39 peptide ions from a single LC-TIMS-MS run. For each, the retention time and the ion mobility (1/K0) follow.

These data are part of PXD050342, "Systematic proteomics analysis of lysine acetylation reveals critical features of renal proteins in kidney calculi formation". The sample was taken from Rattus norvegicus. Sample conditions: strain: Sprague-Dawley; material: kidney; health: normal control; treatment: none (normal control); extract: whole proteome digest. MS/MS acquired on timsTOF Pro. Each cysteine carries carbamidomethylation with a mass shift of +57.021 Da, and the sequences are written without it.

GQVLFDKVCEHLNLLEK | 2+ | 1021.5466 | 62.0 min | 1.249
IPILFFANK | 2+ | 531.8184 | 77.3 min | 0.878
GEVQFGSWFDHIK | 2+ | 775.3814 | 66.2 min | 1.079
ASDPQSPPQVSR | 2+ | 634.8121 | 10.9 min | 0.922
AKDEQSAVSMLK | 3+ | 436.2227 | 20.7 min | 0.765
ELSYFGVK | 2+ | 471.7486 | 42.9 min | 0.842
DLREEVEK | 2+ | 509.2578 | 14.1 min | 0.871
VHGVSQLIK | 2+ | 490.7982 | 18.7 min | 0.893
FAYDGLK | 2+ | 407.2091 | 29.7 min | 0.777
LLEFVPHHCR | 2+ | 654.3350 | 27.5 min | 1.019
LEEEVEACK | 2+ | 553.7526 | 11.6 min | 0.891
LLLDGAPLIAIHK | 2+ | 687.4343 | 69.3 min | 1.050
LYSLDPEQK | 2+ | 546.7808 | 30.3 min | 0.891
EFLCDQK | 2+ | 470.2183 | 17.4 min | 0.847
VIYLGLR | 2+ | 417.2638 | 48.3 min | 0.799
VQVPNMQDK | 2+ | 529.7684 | 21.3 min | 0.873
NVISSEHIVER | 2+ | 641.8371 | 20.1 min | 0.975
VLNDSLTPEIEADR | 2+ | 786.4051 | 45.9 min | 1.072
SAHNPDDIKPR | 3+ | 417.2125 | 7.6 min | 0.771
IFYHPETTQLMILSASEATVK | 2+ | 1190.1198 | 72.6 min | 1.348
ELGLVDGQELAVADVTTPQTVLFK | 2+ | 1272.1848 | 80.3 min | 1.361
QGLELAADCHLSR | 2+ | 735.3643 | 32.0 min | 1.069
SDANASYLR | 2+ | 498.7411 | 14.5 min | 0.862
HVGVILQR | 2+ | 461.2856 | 17.7 min | 0.852
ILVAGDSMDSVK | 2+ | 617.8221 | 35.9 min | 1.007
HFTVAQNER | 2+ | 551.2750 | 9.1 min | 0.907
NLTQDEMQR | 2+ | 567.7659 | 13.0 min | 0.906
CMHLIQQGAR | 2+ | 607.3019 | 15.3 min | 0.925
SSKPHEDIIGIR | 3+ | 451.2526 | 18.3 min | 0.865
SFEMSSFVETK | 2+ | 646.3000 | 52.3 min | 0.985
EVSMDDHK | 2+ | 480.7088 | 7.5 min | 0.847
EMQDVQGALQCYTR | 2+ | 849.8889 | 44.6 min | 1.119
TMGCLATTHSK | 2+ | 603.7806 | 9.5 min | 0.973
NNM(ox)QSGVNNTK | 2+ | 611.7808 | 6.3 min | 0.934
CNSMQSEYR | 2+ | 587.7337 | 9.3 min | 0.935
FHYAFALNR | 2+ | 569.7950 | 41.3 min | 0.929
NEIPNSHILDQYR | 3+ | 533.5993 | 39.1 min | 0.825
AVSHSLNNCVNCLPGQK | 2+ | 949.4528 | 23.1 min | 1.160
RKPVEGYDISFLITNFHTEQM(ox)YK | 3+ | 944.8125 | 66.9 min | 1.148